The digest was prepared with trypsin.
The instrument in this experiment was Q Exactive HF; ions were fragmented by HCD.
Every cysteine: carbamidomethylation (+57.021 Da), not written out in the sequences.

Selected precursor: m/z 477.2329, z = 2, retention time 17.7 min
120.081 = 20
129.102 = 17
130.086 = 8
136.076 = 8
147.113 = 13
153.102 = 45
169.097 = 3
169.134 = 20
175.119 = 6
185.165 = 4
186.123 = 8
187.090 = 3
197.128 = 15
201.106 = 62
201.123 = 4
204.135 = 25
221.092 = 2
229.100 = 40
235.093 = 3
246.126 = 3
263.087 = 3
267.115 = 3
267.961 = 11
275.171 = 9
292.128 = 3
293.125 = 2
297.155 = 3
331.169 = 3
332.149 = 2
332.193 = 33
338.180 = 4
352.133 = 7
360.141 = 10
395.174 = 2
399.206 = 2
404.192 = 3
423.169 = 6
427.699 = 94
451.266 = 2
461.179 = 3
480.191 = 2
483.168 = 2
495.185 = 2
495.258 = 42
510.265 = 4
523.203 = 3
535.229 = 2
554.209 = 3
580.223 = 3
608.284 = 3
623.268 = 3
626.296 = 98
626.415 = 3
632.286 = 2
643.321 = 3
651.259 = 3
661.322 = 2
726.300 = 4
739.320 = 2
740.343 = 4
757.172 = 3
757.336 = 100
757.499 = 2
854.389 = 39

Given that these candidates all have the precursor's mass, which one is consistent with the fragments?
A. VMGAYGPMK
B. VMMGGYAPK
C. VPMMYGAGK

C - VPMMYGAGK.

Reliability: near certain, 99%
Assignments: y1 (147.11) | y2 (204.14) | y3 (275.17) | y4 (332.19) | y5 (495.26) | y6 (626.30) | y7 (757.34) | y8 (854.39) | y8^2 (427.70) | b2 (197.13) | y1-H2O (129.10) | y1-NH3 (130.09) | y2-H2O (186.12) | a2 (169.13) | int(PM-CO) (201.11) | int(YG) (221.09) | int(PM) (229.10) | int(MM-CO) (235.09) | int(MM) (263.09) | int(YGA) (292.13) | int(MYG) (352.13) | int(PMM) (360.14) | int(MYGA) (423.17) | int(PMMY) (523.20) | int(PMMYG) (580.22) | int(PMMYGA) (651.26) | Imm-Y (136.08)